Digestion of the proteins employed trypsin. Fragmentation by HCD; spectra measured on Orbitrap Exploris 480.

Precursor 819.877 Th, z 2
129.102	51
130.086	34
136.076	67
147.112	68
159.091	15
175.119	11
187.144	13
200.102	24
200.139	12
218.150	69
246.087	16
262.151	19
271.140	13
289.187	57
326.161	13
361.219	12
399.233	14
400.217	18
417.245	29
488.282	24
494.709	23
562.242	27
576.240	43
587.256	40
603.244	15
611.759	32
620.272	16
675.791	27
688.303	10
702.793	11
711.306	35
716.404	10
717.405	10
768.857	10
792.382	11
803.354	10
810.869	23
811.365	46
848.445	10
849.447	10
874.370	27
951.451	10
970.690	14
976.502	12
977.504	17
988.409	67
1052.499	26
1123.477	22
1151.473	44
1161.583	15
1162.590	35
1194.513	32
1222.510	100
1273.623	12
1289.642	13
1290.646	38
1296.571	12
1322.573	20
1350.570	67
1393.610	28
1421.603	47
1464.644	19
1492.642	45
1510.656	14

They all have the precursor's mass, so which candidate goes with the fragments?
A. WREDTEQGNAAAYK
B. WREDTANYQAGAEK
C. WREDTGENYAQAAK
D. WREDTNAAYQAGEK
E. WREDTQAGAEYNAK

C, peptide WREDTGENYAQAAK.

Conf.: confident
Interpreted peaks: y1-H2O = 129.102 | y1-NH3 = 130.086 | imm. Y = 136.076 | y1 = 147.112 | imm. W = 159.091 | AQ internal = 200.102 | y2-H2O = 200.139 | y2 = 218.150 | AQA internal = 271.140 | y3 = 289.187 | b2-NH3 = 326.161 | y4-H2O = 399.233 | y4-NH3 = 400.217 | y4 = 417.245 | y5 = 488.282 | b8++ = 494.709 | b9++ = 576.240 | b4 = 587.256 | b10-NH3++ = 603.244 | b10++ = 611.759 | b11++ = 675.791 | b5 = 688.303 | b12-NH3++ = 702.793 | b12++ = 711.306 | prec-H2O++ = 810.869 | prec-NH3++ = 811.365 | b7 = 874.370 | y9 = 951.451 | b8 = 988.409 | y10 = 1052.499 | a9 = 1123.477 | b9 = 1151.473 | a10 = 1194.513 | b10 = 1222.510 | y12 = 1296.571 | a11 = 1322.573 | b11 = 1350.570 | a12 = 1393.610 | b12 = 1421.603 | a13 = 1464.644 | b13 = 1492.642